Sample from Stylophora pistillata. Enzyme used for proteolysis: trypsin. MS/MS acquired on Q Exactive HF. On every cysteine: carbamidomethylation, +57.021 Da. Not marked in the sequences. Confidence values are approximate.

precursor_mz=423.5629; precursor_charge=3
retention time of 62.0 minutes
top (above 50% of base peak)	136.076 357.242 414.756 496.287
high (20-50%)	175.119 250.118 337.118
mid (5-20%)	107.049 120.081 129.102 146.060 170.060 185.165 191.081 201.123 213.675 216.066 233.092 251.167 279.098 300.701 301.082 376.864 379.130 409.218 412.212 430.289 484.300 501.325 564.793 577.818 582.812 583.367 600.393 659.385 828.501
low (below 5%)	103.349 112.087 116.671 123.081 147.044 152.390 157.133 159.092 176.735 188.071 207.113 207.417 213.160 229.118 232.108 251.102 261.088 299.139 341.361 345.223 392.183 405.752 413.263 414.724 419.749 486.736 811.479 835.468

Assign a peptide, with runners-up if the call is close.
NYYDLVAVRR
Confidence in the match: confident, 99%

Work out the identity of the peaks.
175.119 y1+; 430.289 y3+; 501.325 y4+; 251.167 y4++; 600.393 y5+; 300.701 y5++; 357.242 y6++; 828.501 y7+; 414.756 y7++; 496.287 y8++; 577.818 y9++; 413.263 y3-NH3+; 484.300 y4-NH3+; 583.367 y5-NH3+; 811.479 y7-NH3+; 405.752 y7-H2O++; 261.088 b2-NH3+; 250.118 a2+; 185.165 LV-CO internal; 201.123 DL-CO internal; 213.160 LV internal; 229.118 DL internal; 251.102 YD-CO internal; 279.098 YD internal; 392.183 YDL internal; 112.087 immonium R-NH3; 136.076 immonium Y